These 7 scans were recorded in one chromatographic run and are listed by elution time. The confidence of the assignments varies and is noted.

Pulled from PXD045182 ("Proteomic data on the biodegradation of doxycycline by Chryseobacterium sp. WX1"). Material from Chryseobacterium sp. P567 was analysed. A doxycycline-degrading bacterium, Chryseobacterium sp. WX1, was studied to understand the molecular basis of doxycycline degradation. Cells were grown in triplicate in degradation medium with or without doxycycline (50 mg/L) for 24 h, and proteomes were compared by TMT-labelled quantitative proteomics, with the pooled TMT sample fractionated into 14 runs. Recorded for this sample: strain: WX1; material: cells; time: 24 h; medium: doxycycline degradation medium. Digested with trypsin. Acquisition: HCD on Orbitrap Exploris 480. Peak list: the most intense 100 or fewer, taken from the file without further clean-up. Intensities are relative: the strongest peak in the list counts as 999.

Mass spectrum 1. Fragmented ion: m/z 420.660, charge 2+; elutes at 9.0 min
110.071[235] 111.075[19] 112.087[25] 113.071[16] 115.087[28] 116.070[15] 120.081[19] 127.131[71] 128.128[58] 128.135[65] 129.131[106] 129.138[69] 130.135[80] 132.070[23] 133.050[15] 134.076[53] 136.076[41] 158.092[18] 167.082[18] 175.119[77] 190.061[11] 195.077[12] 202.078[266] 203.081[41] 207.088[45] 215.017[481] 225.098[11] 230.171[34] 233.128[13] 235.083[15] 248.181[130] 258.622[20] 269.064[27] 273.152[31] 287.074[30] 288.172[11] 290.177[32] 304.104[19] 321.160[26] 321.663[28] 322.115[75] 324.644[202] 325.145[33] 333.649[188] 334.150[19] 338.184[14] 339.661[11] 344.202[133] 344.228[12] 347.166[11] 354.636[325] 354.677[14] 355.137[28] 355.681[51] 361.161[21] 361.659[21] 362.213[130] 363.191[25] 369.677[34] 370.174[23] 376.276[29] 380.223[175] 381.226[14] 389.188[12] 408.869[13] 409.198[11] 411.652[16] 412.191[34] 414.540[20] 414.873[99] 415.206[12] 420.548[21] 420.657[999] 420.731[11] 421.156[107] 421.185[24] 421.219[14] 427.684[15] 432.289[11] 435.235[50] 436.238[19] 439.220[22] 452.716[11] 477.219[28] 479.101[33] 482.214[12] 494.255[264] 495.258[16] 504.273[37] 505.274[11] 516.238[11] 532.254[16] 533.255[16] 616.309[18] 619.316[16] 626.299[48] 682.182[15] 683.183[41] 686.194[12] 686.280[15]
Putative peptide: unidentified
Precursor neutral mass: 839.305 Da

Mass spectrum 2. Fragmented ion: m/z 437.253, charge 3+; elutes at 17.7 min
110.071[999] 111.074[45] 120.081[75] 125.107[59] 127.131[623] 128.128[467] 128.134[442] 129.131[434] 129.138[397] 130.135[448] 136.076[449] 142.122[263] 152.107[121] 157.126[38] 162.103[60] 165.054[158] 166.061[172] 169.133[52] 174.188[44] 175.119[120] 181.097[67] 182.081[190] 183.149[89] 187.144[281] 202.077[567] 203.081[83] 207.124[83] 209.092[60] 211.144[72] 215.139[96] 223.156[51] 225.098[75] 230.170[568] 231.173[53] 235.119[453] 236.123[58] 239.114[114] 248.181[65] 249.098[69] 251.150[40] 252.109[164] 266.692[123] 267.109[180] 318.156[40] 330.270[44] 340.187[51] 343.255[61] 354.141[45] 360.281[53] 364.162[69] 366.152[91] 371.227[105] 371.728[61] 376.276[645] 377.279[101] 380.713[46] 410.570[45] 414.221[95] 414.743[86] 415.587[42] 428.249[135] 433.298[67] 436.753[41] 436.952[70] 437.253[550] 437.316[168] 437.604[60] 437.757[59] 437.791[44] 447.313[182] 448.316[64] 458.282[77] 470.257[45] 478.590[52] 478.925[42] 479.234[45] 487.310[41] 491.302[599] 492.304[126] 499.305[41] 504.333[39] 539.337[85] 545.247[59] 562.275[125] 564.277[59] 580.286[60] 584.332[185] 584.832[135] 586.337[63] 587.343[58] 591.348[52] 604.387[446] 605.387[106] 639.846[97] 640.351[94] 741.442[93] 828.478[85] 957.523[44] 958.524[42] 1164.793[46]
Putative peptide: unidentified
Precursor neutral mass: 1308.737 Da

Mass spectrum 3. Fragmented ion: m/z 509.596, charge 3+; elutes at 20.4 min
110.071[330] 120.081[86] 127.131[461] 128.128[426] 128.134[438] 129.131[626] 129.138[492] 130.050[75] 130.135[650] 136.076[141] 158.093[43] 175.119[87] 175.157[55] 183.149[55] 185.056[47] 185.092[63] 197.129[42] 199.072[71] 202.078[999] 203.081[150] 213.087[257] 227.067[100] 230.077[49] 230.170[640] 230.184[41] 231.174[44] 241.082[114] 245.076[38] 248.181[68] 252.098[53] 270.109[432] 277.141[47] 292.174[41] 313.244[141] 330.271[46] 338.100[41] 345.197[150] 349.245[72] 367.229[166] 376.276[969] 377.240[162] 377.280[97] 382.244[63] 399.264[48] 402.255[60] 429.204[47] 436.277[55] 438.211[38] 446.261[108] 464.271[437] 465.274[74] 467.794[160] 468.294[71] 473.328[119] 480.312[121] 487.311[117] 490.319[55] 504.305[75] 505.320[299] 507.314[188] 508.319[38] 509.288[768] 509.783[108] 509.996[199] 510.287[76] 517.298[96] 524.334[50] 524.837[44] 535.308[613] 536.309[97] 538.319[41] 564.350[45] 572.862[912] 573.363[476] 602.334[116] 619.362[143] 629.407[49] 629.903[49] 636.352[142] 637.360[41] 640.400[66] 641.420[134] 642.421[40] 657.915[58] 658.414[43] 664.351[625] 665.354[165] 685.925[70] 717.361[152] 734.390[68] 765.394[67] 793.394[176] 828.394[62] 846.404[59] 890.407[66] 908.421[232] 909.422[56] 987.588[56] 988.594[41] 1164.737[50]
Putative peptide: [TMT6plex]-FSAEEDNEK[TMT6plex]
Match probability: 0.99
PTMs: a TMT 6/10/11-plex tag on the N-terminus and a TMT 6/10/11-plex tag on K9 | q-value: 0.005 | Precursor neutral mass: 1525.766 Da
Peak identities: imm(F) at 120.081, tag reporter at 127.131, tag reporter at 128.128, tag reporter at 128.134, tag reporter at 129.131, tag reporter at 129.138, tag reporter at 130.135, intact tag at 230.170, intact tag isotope at 231.174, a1 at 349.245, y1 at 376.276, b1 at 377.240, y1 isotope at 377.280, a2 at 436.277, b2-H2O at 446.261, b2 at 464.271, b2 isotope at 465.274, y2-H2O at 487.311, y2 at 505.320, a3 at 507.314, a3 isotope at 508.319, b3-H2O at 517.298, b3 at 535.308, b3 isotope at 536.309, y3-NH3 at 602.334, y3 at 619.362, a4 at 636.352, a4 isotope at 637.360, b4 at 664.351, b4 isotope at 665.354, y4-NH3 at 717.361, y4 at 734.390, a5 at 765.394, b5 at 793.394, y5-NH3 at 846.404, b6-H2O at 890.407, b6 at 908.421, b6 isotope at 909.422

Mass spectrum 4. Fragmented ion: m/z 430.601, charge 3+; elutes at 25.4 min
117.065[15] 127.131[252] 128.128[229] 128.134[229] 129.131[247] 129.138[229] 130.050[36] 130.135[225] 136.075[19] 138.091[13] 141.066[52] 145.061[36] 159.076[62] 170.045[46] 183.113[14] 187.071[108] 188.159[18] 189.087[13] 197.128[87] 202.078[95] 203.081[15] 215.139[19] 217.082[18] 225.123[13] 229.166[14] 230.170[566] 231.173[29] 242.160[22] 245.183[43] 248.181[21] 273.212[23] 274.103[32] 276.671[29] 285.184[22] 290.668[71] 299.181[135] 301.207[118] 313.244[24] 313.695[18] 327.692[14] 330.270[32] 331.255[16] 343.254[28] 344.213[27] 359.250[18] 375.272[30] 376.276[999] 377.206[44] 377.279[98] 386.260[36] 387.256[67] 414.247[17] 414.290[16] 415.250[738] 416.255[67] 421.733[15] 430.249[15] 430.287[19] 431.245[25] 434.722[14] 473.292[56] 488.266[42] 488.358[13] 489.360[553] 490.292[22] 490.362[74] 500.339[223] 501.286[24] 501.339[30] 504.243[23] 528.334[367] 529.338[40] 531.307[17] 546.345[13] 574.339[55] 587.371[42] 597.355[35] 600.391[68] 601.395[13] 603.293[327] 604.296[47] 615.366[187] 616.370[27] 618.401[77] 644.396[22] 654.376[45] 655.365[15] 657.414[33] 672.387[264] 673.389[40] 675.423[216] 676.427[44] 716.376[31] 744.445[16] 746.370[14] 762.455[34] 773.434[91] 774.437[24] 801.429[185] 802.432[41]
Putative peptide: [TMT6plex]-ANLSGELK[TMT6plex]
Match probability: 0.95
PTMs: a TMT 6/10/11-plex tag on the N-terminus and a TMT 6/10/11-plex tag on K8 | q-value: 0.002 | Precursor neutral mass: 1288.781 Da
Peak identities: internal-SG-CO at 117.065, tag reporter at 127.131, tag reporter at 128.128, tag reporter at 128.134, tag reporter at 129.131, tag reporter at 129.138, tag reporter at 130.135, internal-SG at 145.061, internal-GE-CO at 159.076, internal-GE at 187.071, intact tag at 230.170, intact tag isotope at 231.173, y2++ at 245.183, a1 at 273.212, internal-SGE at 274.103, b1 at 301.207, y1-NH3 at 359.250, y1 at 376.276, y1 isotope at 377.279, a2 at 387.256, b2 at 415.250, b2 isotope at 416.255, y2 at 489.360, y2 isotope at 490.362, a3 at 500.339, a3 isotope at 501.339, b3 at 528.334, b3 isotope at 529.338, a4 at 587.371, b4-H2O at 597.355, y3-H2O at 600.391, y3-H2O isotope at 601.395, b4 at 615.366, b4 isotope at 616.370, y3 at 618.401, a5 at 644.396, b5-H2O at 654.376, b5-NH3 at 655.365, y4-H2O at 657.414, b5 at 672.387, b5 isotope at 673.389, y4 at 675.423, y4 isotope at 676.427, y5-H2O at 744.445, y5 at 762.455, a6 at 773.434, a6 isotope at 774.437, b6 at 801.429, b6 isotope at 802.432

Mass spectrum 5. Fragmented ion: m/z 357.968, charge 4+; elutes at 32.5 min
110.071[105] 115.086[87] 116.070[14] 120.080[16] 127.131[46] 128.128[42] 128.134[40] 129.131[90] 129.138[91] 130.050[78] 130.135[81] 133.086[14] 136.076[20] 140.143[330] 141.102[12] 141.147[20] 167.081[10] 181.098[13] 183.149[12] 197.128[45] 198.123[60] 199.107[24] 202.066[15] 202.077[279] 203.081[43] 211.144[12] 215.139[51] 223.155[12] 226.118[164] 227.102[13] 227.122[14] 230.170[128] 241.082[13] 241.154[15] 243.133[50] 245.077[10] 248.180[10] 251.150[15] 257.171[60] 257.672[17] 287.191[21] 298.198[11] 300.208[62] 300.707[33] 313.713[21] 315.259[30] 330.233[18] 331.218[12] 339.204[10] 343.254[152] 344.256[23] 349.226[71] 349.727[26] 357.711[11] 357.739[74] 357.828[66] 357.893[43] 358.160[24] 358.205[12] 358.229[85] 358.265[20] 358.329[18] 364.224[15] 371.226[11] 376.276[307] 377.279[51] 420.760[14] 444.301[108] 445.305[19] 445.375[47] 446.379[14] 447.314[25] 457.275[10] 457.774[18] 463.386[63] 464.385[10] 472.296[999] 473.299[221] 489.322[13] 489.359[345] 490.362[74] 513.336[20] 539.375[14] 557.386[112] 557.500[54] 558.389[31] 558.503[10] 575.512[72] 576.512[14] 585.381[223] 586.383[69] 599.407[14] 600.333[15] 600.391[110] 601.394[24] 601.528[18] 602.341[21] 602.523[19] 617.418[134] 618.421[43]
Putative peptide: no peptide assigned
Precursor neutral mass: 1427.843 Da

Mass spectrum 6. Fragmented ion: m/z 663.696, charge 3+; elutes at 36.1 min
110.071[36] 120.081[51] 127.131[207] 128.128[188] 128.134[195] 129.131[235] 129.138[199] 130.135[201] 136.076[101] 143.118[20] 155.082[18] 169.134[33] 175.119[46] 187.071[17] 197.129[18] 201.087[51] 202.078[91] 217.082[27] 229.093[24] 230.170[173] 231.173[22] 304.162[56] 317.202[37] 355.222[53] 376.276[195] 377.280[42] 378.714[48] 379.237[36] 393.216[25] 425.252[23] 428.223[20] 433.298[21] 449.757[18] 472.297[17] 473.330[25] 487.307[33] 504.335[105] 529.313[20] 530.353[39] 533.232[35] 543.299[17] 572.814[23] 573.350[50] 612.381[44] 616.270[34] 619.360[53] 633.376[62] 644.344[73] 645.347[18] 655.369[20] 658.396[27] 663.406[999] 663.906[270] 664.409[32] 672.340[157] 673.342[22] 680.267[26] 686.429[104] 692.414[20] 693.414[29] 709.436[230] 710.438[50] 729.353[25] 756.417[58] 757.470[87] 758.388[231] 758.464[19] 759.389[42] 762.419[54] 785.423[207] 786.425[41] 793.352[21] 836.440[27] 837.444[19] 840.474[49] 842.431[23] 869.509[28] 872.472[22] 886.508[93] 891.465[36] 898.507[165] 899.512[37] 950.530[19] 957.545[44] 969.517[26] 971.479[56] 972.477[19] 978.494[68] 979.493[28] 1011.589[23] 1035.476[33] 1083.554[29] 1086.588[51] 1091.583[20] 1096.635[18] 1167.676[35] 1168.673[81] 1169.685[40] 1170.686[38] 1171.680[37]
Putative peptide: [TMT6plex]-SPEELLISEEEQK[TMT6plex]
Match probability: 0.99
PTMs: a TMT 6/10/11-plex tag on the N-terminus and a TMT 6/10/11-plex tag on K13 | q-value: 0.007 | Precursor neutral mass: 1988.066 Da
Peak identities: tag reporter at 127.131, tag reporter at 128.128, tag reporter at 128.134, tag reporter at 129.131, tag reporter at 129.138, tag reporter at 130.135, intact tag at 230.170, intact tag isotope at 231.173, b1 at 317.202, y1 at 376.276, y1 isotope at 377.280, y2-NH3 at 487.307, y2 at 504.335, b3 at 543.299, y3 at 633.376, b4 at 672.340, b4 isotope at 673.342, y4 at 762.419, b5 at 785.423, b5 isotope at 786.425, y5 at 891.465, b6 at 898.507, b6 isotope at 899.512, y6 at 978.494, y6 isotope at 979.493, b7 at 1011.589, y7 at 1091.583
Probably co-isolated: [TMT6plex]-EGIDNPVEILM[Oxidation]GGDER (3+), giving y1 at 175.119, y2 at 304.162, y5 at 533.232, b4 at 644.344, y6 at 680.267, b5 at 758.388, y7 at 793.352, y9 at 1035.476, b8 at 1083.554

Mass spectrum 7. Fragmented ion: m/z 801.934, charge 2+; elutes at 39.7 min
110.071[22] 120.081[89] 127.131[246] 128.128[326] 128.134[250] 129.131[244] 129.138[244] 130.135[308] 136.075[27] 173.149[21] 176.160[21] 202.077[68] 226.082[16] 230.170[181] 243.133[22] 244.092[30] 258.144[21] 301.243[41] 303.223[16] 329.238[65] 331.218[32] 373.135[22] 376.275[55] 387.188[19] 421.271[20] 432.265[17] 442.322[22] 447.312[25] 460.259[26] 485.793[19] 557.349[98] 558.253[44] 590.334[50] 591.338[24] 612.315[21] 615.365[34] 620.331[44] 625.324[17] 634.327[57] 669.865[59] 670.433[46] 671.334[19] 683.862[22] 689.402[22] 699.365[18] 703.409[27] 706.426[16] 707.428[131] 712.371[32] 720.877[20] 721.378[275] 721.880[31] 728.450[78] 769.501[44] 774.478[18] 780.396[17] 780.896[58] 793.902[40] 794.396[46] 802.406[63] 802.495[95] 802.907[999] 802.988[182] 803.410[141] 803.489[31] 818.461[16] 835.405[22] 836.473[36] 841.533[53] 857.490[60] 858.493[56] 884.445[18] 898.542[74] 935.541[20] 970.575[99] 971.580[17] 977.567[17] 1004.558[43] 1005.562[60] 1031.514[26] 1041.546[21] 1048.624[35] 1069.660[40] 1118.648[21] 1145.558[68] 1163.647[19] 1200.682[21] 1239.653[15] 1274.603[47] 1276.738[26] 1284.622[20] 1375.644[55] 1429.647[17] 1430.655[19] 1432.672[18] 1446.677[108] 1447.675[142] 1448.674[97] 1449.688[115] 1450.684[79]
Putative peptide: none found
Precursor neutral mass: 1601.853 Da